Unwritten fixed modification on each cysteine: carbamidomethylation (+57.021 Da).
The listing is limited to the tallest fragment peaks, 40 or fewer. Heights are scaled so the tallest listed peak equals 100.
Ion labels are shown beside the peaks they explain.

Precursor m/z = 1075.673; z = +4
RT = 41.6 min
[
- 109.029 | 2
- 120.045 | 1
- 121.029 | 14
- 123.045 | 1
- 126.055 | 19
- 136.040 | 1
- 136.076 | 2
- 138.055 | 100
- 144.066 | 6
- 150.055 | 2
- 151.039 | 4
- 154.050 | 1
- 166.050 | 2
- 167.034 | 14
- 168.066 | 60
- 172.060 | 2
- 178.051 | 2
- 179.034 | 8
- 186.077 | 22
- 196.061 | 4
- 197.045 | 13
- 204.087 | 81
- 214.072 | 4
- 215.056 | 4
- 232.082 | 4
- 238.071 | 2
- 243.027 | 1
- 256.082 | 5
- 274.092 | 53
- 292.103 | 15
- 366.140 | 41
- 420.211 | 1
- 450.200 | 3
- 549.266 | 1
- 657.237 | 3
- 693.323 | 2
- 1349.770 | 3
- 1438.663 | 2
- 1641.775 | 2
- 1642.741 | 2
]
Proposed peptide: unidentified

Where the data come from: The sample was sourced from Homo sapiens. Cleavage enzyme: trypsin. Mass spectrometer Q Exactive, fragmentation HCD.